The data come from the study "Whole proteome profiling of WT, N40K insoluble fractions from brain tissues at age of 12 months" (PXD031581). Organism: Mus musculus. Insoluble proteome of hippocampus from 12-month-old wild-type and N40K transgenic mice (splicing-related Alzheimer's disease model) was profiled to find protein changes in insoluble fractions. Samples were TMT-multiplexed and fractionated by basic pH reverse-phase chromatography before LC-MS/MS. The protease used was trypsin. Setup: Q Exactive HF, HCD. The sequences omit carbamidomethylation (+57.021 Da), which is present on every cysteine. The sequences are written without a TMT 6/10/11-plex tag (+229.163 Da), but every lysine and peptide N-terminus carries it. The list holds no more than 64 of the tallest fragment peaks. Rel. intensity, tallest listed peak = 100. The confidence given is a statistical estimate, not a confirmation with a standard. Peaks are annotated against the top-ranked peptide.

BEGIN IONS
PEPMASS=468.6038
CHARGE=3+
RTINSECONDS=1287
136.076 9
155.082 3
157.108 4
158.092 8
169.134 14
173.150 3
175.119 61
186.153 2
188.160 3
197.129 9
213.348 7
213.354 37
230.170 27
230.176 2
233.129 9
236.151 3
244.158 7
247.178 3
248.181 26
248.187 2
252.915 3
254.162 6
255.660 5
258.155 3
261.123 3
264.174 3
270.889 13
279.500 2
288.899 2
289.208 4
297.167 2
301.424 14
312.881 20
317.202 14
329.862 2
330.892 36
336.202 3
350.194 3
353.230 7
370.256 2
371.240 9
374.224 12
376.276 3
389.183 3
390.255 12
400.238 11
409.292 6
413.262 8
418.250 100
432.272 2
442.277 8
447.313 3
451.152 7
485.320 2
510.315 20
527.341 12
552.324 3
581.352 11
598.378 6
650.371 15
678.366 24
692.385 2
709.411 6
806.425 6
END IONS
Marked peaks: y1 +R 175.119, y4 +PVR 527.341, y4²⁺ 264.174, y5 +A 598.378, b1 +S 317.202, b2 +T 418.250, b4 +PY 678.366, b5 +Q 806.425, y1-H2O 157.108, y1-NH3 158.092, y3-NH3 413.262, y4-NH3 510.315, y4-NH3²⁺ 255.660, y5-NH3 581.352, y6-NH3 709.411, b2-H2O 400.238, a1 289.208, a2 390.255, a4 650.371, int. PV-CO 169.134, int. PV 197.129, int. PY-CO 233.129, int. PY 261.123, int. PVR 353.230, int. PYQ 389.183, Imm-Y 136.076, intact tag 230.170
Ranking:
- STPYQAPVRR | confident
Modified residues: only the fixed ones | Elemental formula: C59[13C]4H103N18[15N]O17 | Precursor mass error: +0.8 ppm | Matched intensity: 61% | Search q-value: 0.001 | Source protein: Nuclear pore complex protein Nup153 (Nup153, E9Q3G8) | Protein positions: 281-290 | Organism: Mus musculus | Observed mass: 1402.790 Da | Residues whose order the peaks leave open: P3-Y4, P7-R9